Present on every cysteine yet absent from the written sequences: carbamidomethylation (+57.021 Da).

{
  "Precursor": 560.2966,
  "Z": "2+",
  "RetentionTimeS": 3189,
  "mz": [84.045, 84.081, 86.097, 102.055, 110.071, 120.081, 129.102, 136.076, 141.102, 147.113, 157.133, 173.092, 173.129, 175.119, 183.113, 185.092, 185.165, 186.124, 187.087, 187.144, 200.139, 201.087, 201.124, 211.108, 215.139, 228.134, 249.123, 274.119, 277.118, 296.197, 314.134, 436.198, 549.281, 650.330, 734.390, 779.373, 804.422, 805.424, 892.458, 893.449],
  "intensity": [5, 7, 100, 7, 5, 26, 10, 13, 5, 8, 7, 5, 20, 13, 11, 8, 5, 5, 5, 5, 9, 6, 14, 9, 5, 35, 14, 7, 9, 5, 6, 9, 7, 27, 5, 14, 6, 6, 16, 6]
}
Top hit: LNLETITCR
Conf.: 99%
Molecular formula: C46H82N14O16S; Precursor mass error: +2.9 ppm; Bond coverage: 6 of 8; Protein match: Proteasome subunit alpha type (PANT1444_LOCUS3199, A0A7S0E4D6); Residues: 198-206
Labelled peaks:
* 175.119 = y1
* 436.198 = y3
* 549.281 = y4
* 650.330 = y5
* 779.373 = y6
* 892.458 = y7
* 228.134 = b2
* 211.108 = b2-NH3
* 200.139 = a2
* 187.144 = internal TI-CO
* 215.139 = internal TI
* 84.045 = E-H2O immonium
* 86.097 = L/I immonium
* 102.055 = E immonium

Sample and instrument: The biological material was derived from Phaeocystis antarctica. Digested with trypsin. These spectra were measured on Q Exactive.